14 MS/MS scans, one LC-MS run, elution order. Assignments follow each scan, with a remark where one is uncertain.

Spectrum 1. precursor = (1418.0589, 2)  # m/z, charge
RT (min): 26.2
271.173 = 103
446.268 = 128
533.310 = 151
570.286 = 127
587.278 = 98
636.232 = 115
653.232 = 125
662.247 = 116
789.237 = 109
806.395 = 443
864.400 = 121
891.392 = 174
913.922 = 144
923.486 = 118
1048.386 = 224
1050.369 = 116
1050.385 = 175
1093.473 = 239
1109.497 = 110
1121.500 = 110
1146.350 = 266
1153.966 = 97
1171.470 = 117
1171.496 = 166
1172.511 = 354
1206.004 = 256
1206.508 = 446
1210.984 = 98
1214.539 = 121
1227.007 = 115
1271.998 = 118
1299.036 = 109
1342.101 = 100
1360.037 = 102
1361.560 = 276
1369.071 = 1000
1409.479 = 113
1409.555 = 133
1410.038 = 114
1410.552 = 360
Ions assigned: y4 446.268 | y5 +S 533.310 | y8 +GSE 806.395 | y17^2 913.922 | y21^2 1171.496 | b8 1146.350 | y2-17 271.173 | y22-98^2 1206.004 | b5-98 653.232 | b8-98 1048.386 | precursor-98^2 1369.071 | precursor-17^2 1409.555 | y22-98^2 iso1 1206.508
Assignment: YYS[Phospho]PC[Carbamidomethyl]EEHPAETNQNEGSESGTIR, very likely, 90%

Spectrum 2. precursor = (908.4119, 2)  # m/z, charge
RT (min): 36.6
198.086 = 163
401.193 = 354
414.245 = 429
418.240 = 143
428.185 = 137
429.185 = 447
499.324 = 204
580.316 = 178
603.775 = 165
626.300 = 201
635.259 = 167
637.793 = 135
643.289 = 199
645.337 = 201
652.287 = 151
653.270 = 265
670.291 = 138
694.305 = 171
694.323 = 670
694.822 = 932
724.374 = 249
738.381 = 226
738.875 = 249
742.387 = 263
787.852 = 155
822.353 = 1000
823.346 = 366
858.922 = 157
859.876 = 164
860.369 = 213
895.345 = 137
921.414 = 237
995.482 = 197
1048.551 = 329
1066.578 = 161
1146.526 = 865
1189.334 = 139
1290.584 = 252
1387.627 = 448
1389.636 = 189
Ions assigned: y4 414.245 | y8 822.353 | y9 +V 921.414 | y11 +PQ 1146.526 | y13 +GS 1290.584 | y14 +P 1387.627 | y14^2 694.323 | b4 429.185 | b7 +PGS 670.291 | y6-98 580.316 | y8-98 724.374 | y11-98 1048.551 | y14-98^2 645.337 | y15-98^2 738.381 | b7-18 652.287 | b7-17 653.270 | a4 401.193 | y14^2 iso1 694.822
Assignment: AGNWPGSPQVSGPS[Phospho]PAAR, very likely, 90%

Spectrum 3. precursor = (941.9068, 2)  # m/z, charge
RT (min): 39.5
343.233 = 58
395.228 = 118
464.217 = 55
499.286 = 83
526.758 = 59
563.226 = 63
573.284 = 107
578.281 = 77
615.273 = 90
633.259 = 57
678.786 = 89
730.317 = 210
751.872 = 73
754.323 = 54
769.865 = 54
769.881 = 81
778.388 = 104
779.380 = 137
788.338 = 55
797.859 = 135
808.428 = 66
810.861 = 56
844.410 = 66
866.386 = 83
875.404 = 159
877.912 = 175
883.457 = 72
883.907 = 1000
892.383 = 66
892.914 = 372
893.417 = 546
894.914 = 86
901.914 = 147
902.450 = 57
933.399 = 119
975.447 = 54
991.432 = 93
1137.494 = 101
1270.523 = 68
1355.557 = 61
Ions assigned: y5 615.273 | b7 730.317 | b10 +PYF 1137.494 | b12 +MS 1355.557 | y3-98 343.233 | y14-98^2 778.388 | precursor-98^2 892.914 | precursor-17^2 933.399 | precursor-98^2 iso1 893.417
Assignment: NDGSAERPYFMSST[Phospho]LK, toss-up, 45%; or NDGSAERPYFMSS[Phospho]TLK, long shot, 30%; or NDGSAERPYFMS[Phospho]STLK, long shot, 10%

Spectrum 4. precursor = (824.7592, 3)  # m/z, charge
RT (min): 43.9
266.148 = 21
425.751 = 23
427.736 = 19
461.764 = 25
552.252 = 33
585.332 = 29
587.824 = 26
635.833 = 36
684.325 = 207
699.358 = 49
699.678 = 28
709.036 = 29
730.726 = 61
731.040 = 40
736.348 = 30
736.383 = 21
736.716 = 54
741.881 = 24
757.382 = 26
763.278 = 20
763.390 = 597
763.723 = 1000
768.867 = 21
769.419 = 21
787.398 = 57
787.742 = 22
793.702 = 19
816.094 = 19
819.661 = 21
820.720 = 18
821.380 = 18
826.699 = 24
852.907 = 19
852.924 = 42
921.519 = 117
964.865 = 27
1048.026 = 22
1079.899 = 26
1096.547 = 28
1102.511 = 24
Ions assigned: y7^2 425.751 | y14^2 769.419 | b7 821.380 | b12^2 684.325
Assignment: YFPERAGNATYPSAPRHTIAPR, toss-up, 60%

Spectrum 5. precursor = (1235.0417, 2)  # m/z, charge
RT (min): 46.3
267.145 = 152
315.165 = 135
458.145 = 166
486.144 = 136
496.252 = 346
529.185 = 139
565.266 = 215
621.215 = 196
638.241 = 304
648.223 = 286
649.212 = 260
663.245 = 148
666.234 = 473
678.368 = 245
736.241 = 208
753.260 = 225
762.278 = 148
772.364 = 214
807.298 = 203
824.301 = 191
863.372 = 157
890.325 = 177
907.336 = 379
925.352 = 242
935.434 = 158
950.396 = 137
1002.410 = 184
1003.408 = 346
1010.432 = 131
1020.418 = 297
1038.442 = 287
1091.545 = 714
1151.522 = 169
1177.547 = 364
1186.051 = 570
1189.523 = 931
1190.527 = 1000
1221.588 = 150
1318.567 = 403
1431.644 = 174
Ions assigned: y4 496.252 | y5 +S[Phospho] 663.245 | y7 +SL 863.372 | y8 +S 950.396 | y11 +PAA 1189.523 | y12 +E 1318.567 | y13 +L 1431.644 | b6 666.234 | b7 +S 753.260 | b8 +A 824.301 | b9 +T 925.352 | b10 +L 1038.442 | b11 +L 1151.522 | y2-17 267.145 | y5-98 565.266 | y6-98 678.368 | y9-18 1003.408 | y11-98 1091.545 | b5-17 486.144 | b6-18 648.223 | b6-17 649.212 | b7-17 736.241 | b9-18 907.336 | b10-18 1020.418 | a6 638.241 | precursor-98^2 1186.051 | y11 iso1 1190.527
Assignment: SEGDNYSATLLEPAASSLS[Phospho]PDHK, near certain, 98%

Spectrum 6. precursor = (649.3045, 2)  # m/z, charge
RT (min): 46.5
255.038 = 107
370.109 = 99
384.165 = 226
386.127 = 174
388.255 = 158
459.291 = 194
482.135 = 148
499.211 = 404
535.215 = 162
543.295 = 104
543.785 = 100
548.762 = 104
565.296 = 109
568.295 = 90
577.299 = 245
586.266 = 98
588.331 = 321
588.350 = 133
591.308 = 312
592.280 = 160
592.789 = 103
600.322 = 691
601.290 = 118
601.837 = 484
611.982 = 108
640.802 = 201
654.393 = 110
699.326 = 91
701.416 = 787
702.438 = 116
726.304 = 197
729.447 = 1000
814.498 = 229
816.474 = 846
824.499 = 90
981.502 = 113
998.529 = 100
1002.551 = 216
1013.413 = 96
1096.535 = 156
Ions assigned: y3 +IQK 388.255 | y4 +A 459.291 | y5 +E 588.331 | y6 +L 701.416 | y7 +I 814.498 | y8 +S[Phospho] 981.502 | y9 +D 1096.535 | y9^2 548.762 | y10^2 +S 592.280 | y10-98^2 543.295 | b4-98 386.127 | b5-98 499.211 | precursor-98^2 600.322 | precursor-17^2 640.802
Assignment: NSDS[Phospho]ILEAIQK, near certain, 98%

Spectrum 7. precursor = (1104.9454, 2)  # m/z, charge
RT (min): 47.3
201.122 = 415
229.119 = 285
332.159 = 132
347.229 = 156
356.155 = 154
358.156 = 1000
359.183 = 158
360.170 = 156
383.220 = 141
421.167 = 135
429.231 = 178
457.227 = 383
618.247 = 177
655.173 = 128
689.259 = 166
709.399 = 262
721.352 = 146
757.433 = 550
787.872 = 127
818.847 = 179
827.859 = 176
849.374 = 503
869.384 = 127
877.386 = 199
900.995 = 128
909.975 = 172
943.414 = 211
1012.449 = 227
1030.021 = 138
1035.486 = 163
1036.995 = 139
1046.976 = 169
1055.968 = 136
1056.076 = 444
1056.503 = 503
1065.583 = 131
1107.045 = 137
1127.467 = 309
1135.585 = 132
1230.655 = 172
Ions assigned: y3 +VTK 347.229 | y7 849.374 | y8 +Y 1012.449 | y9 +D 1127.467 | b2 +DI 229.119 | b3 +E 358.156 | b4 +V 457.227 | y14-98^2 827.859 | y15-98^2 877.386 | a2 201.122 | a4 429.231 | precursor-98^2 1055.968
Assignment: DIEVLS[Phospho]EDTDYEEDEVTK, very likely, 85%; or DIEVLSEDT[Phospho]DYEEDEVTK, long shot, 5%

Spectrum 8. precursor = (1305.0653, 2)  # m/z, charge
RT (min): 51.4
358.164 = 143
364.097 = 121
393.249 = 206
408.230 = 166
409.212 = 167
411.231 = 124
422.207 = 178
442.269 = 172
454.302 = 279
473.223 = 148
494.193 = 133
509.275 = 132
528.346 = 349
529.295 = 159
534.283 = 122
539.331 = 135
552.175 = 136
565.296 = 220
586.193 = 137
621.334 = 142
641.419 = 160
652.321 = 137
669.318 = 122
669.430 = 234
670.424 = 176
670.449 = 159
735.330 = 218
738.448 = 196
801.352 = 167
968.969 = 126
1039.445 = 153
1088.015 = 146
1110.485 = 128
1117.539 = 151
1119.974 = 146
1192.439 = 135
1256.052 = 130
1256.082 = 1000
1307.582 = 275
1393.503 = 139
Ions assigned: y3 +VFK 393.249 | y5 +GD 565.296 | y6 +S 652.321 | b6 669.430 | b7-98 738.448 | precursor-98^2 1256.082 | int(TNII) 442.269
Assignment: KVTNIIS[Phospho]FDDEEDEQNSGDVFK, toss-up, 50%; or KVTNIISFDDEEDEQNS[Phospho]GDVFK, long shot, 10%

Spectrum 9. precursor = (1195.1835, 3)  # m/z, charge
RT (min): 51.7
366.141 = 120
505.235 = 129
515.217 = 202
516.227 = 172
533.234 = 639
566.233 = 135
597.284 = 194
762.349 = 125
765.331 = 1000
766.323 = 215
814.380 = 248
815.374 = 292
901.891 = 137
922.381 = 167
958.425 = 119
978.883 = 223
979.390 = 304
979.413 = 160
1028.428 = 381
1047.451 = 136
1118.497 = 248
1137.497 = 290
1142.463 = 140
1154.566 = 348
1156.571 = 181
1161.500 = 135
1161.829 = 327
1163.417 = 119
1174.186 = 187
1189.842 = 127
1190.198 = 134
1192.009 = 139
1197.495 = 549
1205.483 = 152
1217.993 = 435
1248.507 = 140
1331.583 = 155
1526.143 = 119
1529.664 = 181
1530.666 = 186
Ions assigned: y6 814.380 | b4 566.233 | b6 +PV 762.349 | b17^2 978.883 | b18^2 +V 1028.428 | b17^2 iso1 979.390
Assignment: LERS[Phospho]PVDESGDEVQYGDVPVENGM[Oxidation]APFFEM[Oxidation]K, toss-up, 40%; or LERSPVDES[Phospho]GDEVQYGDVPVENGM[Oxidation]APFFEM[Oxidation]K, long shot, 15%

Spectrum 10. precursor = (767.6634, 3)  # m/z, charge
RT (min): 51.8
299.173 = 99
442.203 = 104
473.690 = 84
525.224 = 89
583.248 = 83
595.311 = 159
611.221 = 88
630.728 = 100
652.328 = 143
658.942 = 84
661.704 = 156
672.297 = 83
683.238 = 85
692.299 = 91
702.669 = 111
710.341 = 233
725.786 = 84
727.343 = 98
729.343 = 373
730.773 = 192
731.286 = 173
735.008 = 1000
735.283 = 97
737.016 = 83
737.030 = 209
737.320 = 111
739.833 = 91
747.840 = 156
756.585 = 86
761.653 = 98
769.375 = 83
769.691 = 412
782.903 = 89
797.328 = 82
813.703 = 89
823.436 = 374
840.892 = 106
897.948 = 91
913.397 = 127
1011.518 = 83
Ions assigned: y5 595.311 | y6 +D 710.341 | y7 +L 823.436 | b11^2 683.238 | b8-98^2 473.690 | b10-18^2 630.728 | b12-18^2 730.773 | b12-17^2 731.286 | precursor-98^3 735.008 | precursor-18^3 761.653
Assignment: RSSIS[Phospho]S[Phospho]HESFSILDSGIYR, long shot, 20%; or RSS[Phospho]ISS[Phospho]HESFSILDSGIYR, long shot, 10%; or RS[Phospho]SISS[Phospho]HESFSILDSGIYR, long shot, 10%; or RSS[Phospho]IS[Phospho]SHESFSILDSGIYR, long shot, 10%

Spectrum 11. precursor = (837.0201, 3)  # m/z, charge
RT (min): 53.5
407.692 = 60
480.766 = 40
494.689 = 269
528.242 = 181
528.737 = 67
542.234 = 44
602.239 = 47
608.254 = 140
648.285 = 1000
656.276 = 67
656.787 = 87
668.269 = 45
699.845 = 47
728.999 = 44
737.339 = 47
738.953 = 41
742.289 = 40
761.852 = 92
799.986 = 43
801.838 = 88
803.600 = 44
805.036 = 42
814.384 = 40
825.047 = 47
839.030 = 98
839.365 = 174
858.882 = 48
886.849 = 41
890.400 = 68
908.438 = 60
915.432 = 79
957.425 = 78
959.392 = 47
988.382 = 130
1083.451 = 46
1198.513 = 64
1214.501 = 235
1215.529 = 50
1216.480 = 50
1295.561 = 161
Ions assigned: y8 988.382 | y8^2 494.689 | y10 +PL 1198.513 | y11 +P 1295.561 | y11^2 648.285 | y14^2 +C[Carbamidomethyl]WM 886.849 | b7 737.339 | b9 +C[Carbamidomethyl]W 1083.451 | b9^2 542.234 | b10 +M 1214.501 | b11^2 +P 656.276 | y8-98 890.400 | y16-98^2 959.392
Assignment: VLGHSDQC[Carbamidomethyl]WMPPLPS[Phospho]PSSDYR, long shot, 30%; or VLGHSDQC[Carbamidomethyl]WMPPLPSPSS[Phospho]DYR, long shot, 25%; or VLGHSDQC[Carbamidomethyl]WMPPLPSPS[Phospho]SDYR, long shot, 20%; or VLGHSDQC[Carbamidomethyl]WMPPLPSPSSDY[Phospho]R, long shot, 15%

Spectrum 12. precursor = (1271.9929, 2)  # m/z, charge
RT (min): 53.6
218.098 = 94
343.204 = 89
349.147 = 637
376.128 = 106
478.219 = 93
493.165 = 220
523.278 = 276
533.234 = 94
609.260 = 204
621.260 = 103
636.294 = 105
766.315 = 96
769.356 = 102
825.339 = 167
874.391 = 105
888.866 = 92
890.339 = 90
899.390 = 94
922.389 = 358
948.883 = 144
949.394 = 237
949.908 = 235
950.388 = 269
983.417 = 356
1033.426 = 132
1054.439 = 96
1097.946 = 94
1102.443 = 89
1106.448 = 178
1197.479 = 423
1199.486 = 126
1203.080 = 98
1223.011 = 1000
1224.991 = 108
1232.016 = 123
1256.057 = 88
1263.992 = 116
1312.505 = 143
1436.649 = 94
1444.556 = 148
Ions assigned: y4 478.219 | y5 +M 609.260 | y7 +SE 825.339 | y8 +P 922.389 | y11 +GSM 1197.479 | y12 +D 1312.505 | y19^2 1097.946 | b3 +SFN 349.147 | y18-98^2 983.417 | precursor-98^2 1223.011 | int(PS[Phospho]LD) 493.165 | int(PS[Phospho]LDK) 621.260
Assignment: SFNMPS[Phospho]LDKMDGSMPSEMESSR, very likely, 90%

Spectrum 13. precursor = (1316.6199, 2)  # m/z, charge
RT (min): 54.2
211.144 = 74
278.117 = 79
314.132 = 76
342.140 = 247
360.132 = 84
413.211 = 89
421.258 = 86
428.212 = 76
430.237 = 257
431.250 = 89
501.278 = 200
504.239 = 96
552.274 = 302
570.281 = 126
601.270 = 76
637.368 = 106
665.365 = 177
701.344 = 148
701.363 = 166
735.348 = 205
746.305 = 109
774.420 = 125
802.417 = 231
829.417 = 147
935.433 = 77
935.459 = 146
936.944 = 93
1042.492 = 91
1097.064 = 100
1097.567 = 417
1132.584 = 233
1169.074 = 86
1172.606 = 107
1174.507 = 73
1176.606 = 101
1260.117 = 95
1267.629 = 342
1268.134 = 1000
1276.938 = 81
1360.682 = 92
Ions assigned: y4 430.237 | y5 +A 501.278 | y7 +AE 701.363 | y8 +Q 829.417 | y11 +PVF 1172.606 | y13 +TS 1360.682 | y18^2 935.459 | y21^2 +PLI 1097.064 | y22^2 +A 1132.584 | y4-17 413.211 | b4-98 342.140 | b6-98 552.274 | b7-98 665.365 | b7-17 746.305 | b8-98 802.417 | precursor-98^2 1267.629 | int(PL) 211.144 | int(LIHG) 421.258 | precursor-98^2 iso1 1268.134
Assignment: S[Phospho]NSAPLIHGLSDTSPVFQAEAPSAR, likely, 70%; or SNS[Phospho]APLIHGLSDTSPVFQAEAPSAR, long shot, 20%

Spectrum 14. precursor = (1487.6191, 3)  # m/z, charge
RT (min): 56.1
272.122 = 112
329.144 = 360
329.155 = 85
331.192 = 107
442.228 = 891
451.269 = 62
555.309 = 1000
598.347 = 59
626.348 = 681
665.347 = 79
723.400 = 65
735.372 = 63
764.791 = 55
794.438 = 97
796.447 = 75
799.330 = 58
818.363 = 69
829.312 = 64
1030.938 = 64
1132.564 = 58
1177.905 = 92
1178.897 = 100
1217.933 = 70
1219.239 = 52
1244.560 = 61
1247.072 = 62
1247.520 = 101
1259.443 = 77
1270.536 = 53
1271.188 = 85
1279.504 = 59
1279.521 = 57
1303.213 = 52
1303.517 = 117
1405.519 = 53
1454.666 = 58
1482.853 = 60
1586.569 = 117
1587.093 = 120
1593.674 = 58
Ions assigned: y18^2 1177.905 | y25^2 1586.569 | b3 +[Acetyl]-SAA 272.122 | b4 +G 329.144 | b5 +L 442.228 | b6 +L 555.309 | b7 +A 626.348 | b8 +P 723.400 | b9 +A 794.438 | y12-98^2 764.791 | y13-98^2 829.312
Assignment: [Acetyl]-SAAGLLAPAPAQAGAPPAPEYYPEEDEELES[Phospho]AEDDERS[Phospho]C[Carbamidomethyl]R, very likely, 85%

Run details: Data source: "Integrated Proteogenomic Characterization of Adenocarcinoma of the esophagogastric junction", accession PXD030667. The sample was sourced from Homo sapiens. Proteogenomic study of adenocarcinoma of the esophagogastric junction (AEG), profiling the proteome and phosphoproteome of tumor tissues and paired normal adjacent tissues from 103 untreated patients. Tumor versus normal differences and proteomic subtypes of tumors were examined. Protein cleavage by trypsin. Instrument for these spectra: autoflex.